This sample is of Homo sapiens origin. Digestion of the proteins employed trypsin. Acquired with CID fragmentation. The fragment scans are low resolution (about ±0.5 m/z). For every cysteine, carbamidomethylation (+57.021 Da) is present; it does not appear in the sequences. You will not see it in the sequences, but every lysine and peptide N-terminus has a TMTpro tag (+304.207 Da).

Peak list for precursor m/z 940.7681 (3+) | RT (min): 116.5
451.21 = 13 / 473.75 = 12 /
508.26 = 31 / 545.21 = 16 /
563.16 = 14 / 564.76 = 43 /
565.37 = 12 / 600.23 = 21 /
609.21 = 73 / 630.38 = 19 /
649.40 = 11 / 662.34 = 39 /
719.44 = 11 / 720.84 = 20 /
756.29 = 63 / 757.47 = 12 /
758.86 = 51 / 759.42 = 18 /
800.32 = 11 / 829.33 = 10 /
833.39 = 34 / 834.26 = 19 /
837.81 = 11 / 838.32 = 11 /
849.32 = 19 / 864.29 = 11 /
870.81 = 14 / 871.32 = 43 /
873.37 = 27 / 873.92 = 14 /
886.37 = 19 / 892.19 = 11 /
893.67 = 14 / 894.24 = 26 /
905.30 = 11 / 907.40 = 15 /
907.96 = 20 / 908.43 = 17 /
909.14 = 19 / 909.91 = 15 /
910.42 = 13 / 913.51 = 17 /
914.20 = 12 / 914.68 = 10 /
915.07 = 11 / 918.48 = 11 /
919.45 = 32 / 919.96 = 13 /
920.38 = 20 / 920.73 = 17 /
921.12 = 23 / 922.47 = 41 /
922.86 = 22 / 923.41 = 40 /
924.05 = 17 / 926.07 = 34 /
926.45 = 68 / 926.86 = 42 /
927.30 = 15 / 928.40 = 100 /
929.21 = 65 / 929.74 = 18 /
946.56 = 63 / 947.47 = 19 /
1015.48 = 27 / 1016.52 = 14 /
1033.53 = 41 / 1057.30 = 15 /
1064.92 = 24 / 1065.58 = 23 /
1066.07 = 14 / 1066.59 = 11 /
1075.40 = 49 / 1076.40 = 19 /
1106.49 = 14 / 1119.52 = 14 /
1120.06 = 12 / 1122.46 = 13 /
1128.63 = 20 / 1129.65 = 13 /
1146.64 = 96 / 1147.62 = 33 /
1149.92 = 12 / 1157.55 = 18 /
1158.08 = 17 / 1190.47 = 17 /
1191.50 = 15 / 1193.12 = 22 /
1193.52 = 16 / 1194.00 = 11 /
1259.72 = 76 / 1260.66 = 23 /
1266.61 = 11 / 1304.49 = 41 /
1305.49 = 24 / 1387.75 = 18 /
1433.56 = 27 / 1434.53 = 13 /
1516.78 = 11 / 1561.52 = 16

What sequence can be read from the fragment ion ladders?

Precursor record: m/z 940.7681 | charge 3+ | neutral mass 2819.282 Da.

y ions read from the C-terminal end; the starting point is water plus a proton (19.018):
y ion 609.21: +590.19 = unidentified residues
y ion 756.29: +147.08 = F
y ion 871.32: +115.03 = D
y ion 928.40: +57.08 = G
y ion 1075.40: +147.00 = F
y ion 1190.47: +115.07 = D
y ion 1304.49: +114.02 = N
y ion 1433.56: +129.07 = E
y ion 1561.52: +127.96 = Q
Final y -> MH+: 1258.77 = unidentified residues

The b series is read from the N-terminus and starts from a proton (1.007):
b ion 662.34: +661.33 = unidentified residues
b ion 719.44: +57.10 = G
b ion 833.39: +113.95 = N
b ion 946.56: +113.17 = L/I
b ion 1033.53: +86.97 = S
b ion 1146.64: +113.11 = L/I
b ion 1259.72: +113.08 = L/I
b ion 1387.75: +128.03 = Q
b ion 1516.78: +129.03 = E

These steps get as far as [gap 661.33]GNLSLLQENDFGDF[gap 590.19], leaving the gaps open. Mass does not tell L from I, so L stands for either.

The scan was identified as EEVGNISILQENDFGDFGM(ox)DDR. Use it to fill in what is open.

(tmtpro)-EEV weighs 661.361, for the gap of 661.33.
GM(ox)DDR weighs 590.212, for the gap of 590.19.
Calculated mass 2819.288 Da; observed 2819.282 Da.

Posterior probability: 0.99
Marked peaks:
- 609.21: y(5)
- 662.34: b(3)
- 719.44: b(4)
- 756.29: y(6)
- 757.47: y(6) isotope
- 758.86: b(11)++
- 833.39: b(5)
- 834.26: b(5) isotope
- 837.81: y(14)++
- 871.32: y(7)
- 873.37: b(13)++
- 918.48: a(6)
- 928.40: y(8)
- 929.21: y(8) isotope
- 946.56: b(6)
- 947.47: b(6) isotope
- 1033.53: b(7)
- 1075.40: y(9)
- 1076.40: y(9) isotope
- 1106.49: b(17)++
- 1128.63: b(8)-H2O
- 1146.64: b(8)
- 1147.62: b(8) isotope
- 1190.47: y(10)
- 1191.50: y(10) isotope
- 1259.72: b(9)
- 1260.66: b(9) isotope
- 1304.49: y(11)
- 1305.49: y(11) isotope
- 1387.75: b(10)
- 1433.56: y(12)
- 1434.53: y(12) isotope
- 1516.78: b(11)
- 1561.52: y(13)